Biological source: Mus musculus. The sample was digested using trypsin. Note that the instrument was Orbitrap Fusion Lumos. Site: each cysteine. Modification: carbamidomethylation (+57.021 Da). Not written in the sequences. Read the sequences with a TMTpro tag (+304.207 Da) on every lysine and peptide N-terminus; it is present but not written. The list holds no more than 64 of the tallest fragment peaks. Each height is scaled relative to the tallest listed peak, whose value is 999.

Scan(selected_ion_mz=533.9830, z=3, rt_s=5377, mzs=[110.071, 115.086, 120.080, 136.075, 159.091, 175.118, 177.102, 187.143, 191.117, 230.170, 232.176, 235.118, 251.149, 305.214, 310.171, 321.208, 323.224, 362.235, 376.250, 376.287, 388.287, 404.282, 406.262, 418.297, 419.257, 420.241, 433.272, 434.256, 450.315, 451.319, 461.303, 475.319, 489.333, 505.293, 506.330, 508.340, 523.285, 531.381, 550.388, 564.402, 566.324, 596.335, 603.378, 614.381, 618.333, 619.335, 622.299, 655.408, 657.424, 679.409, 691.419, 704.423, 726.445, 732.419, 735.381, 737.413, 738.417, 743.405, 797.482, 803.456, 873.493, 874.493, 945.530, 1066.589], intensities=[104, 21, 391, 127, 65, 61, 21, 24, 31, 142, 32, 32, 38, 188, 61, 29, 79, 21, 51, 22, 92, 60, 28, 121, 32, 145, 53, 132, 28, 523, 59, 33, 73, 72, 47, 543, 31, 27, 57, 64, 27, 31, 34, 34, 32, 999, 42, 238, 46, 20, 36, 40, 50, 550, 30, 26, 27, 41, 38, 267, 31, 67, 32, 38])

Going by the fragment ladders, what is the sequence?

Precursor m/z 533.9830, charge 3+, neutral mass 1598.927 Da.

y series (read from the C-terminus; start 19.018, water plus a proton):
y1 451.319: +432.301 = K(+304.21)
y2 508.340: +57.021 = G
y3 655.408: +147.068 = F
y4 726.445: +71.037 = A
y5 797.482: +71.037 = A
Intact peptide (MH+) less the final y ion: 802.45 = an unresolved gap

The b ions, taken from the N-terminus, build up from a proton (1.007):
b1 434.256: +433.249 = E with the terminal +304.21
b2 505.293: +71.037 = A
b3 619.335: +114.042 = N
b4 732.419: +113.084 = L/I
b5 803.456: +71.037 = A
b6 874.493: +71.037 = A
b7 945.530: +71.037 = A
MH+ minus water minus the last b ion: 636.39 = an unresolved gap

Peptide match EANLAAAFGK; calc. mass 1598.928 Da. These steps cannot tell L from I.

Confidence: 99%
Annotation: 120.080: Imm-F, 305.214: tag ion, 406.262: a1, 434.256: b1, 451.319: y1, 505.293: b2, 508.340: y2, 619.335: b3, 655.408: y3, 704.423: a4, 726.445: y4, 732.419: b4, 797.482: y5, 803.456: b5, 874.493: b6, 945.530: b7